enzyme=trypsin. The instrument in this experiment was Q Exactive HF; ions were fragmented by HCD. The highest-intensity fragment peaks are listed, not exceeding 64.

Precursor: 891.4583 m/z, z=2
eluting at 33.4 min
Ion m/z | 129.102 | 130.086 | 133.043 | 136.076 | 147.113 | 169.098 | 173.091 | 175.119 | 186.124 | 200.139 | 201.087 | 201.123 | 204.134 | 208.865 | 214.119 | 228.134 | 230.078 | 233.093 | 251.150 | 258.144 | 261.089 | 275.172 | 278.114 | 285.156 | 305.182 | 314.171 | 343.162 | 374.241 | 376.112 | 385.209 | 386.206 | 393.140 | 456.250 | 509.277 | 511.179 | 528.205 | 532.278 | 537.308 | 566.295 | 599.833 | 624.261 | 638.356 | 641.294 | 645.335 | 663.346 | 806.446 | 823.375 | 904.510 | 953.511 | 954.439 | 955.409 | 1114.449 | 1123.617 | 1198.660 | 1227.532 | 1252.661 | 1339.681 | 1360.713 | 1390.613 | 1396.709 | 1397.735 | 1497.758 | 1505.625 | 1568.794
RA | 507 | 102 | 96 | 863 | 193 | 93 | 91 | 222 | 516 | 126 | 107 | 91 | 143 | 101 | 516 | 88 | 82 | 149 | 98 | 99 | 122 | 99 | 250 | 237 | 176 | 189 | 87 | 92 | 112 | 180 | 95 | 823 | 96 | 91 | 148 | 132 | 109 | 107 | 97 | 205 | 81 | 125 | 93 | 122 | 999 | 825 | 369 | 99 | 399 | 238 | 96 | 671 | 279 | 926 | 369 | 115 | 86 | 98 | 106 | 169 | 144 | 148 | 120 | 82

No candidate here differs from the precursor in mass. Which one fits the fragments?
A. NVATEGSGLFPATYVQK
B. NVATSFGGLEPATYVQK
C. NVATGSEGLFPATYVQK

Which one? C, NVATGSEGLFPATYVQK. Ion matches (b and y): 14 for A, 12 for B and 16 for C.

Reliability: secure, 99%
Annotation: y1-H2O at 129.102 | y1-NH3 at 130.086 | imm Y at 136.076 | y1 at 147.113 | a2 at 186.124 | b2 at 214.119 | y2-NH3 at 258.144 | y2 at 275.172 | b3 at 285.156 | y3 at 374.241 | b4 at 386.206 | int PATYV at 532.278 | y4 at 537.308 | y5 at 638.356 | b7-H2O at 641.294 | y7 at 806.446 | y8 at 953.511 | y10 at 1123.617 | y11 at 1252.661 | y12 at 1339.681 | y13 at 1396.709 | y14 at 1497.758 | y15 at 1568.794
Probably co-isolated: YNDYLC(+57.02)MC(+57.02)PGGFTGK (2+, m/z 891.87): y2 at 204.134 | b2 at 278.114 | y3 at 305.182 | b3 at 393.140 | y6 at 566.295 | y7 at 663.346 | y8 at 823.375 | y10 at 1114.449 | y11 at 1227.532 | y13 at 1505.625